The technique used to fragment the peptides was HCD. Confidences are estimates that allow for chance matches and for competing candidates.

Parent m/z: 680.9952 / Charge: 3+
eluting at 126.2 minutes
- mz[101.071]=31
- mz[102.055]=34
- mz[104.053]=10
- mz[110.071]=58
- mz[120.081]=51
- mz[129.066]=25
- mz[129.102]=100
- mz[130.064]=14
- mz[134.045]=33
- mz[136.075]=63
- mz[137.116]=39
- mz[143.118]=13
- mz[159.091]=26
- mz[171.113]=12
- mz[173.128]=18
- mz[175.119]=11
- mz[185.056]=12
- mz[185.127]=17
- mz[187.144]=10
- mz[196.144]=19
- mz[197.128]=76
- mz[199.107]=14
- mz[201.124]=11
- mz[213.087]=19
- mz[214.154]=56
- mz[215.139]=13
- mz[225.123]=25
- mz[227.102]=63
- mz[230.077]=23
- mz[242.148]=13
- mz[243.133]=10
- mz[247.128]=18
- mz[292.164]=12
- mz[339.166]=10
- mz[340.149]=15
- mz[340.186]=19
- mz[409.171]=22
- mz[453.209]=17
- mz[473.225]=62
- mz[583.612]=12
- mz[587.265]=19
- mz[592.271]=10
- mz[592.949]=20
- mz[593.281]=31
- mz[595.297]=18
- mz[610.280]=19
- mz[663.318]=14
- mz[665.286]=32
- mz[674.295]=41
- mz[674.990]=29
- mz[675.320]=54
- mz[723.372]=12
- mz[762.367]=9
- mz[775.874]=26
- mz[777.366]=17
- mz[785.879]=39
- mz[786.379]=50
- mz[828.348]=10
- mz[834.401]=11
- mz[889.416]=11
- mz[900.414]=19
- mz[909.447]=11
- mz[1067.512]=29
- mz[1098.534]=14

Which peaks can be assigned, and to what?
y1 = 134.045, y2 = 247.128, y4 = 473.225, y5 = 610.280, y6 = 723.372, y7 = 909.447, y9 = 1067.512, y13^2 = 785.879, y15^2 = 900.414, b2 = 242.148, y5-18 = 592.271, y13-17^2 = 777.366, b2-17 = 225.123, b3-18 = 339.166, b3-17 = 340.149, b4-18 = 453.209, b6-18 = 665.286, b7-18 = 828.348, b13-18^2 = 775.874, b15-17^2 = 889.416, a1 = 101.071, a2 = 214.154, p-18^3 = 674.990, p-17^3 = 675.320, PE-28 internal = 199.107, PD internal = 213.087, EI-28 internal = 215.139, PE internal = 227.102, DN internal = 230.077, EI internal = 243.133, YK internal = 292.164, PEI internal = 340.186, imm(E) = 102.055, imm(H) = 110.071, imm(Y) = 136.075, imm(W) = 159.091, y13^2 13C = 786.379

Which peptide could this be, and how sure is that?
QIDNPDYKGTWIHPEID
Match confidence: very strong, 99%